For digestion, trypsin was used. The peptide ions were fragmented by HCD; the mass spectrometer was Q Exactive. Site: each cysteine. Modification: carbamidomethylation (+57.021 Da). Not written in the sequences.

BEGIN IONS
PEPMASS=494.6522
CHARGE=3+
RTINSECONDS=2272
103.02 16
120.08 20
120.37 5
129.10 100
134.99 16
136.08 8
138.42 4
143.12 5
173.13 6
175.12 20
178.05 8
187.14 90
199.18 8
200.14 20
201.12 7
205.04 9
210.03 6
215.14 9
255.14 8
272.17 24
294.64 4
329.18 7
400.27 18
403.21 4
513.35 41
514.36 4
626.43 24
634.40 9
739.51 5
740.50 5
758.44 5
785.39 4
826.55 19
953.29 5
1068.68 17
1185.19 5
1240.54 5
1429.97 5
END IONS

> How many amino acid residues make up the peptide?
It has 13 residues.

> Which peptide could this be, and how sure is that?
1. TIAKEISLLLKPR | 99%

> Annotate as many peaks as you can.
173.13 internal-IS-CO, 175.12 y1, 187.14 a2, 200.14 internal-AK, 201.12 internal-IS, 215.14 b2, 255.14 y2-NH3, 272.17 y2, 329.18 internal-AKE, 400.27 y3, 513.35 y4, 626.43 y5, 634.40 y11²⁺, 739.51 y6, 826.55 y7, 1068.68 y9

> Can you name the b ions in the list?
b2.

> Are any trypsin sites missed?
Yes: after K4 (1 in all).